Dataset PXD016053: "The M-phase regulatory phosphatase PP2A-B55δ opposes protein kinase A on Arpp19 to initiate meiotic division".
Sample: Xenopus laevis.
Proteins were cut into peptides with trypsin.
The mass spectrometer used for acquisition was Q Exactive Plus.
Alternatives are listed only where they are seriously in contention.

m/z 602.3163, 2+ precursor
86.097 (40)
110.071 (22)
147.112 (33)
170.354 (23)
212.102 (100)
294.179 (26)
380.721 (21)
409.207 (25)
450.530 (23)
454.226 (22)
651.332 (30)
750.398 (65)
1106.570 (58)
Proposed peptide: PNELVEDLFK, firm
Calculated mass: 1202.6183 Da | Intensity explained: 77% | Backbone bonds with an ion: 6 of 9 | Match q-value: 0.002 | Neutral mass: 1202.618 Da | Specificity: one end was not made by the enzyme | Order not shown by the fragments: E3-L4, E6-L8
Explained peaks: {"86.097": "L/I immonium", "147.112": "y1+", "212.102": "b2+", "294.179": "y2+", "454.226": "b4+", "651.332": "y5+", "750.398": "y6+", "1106.570": "y9+"}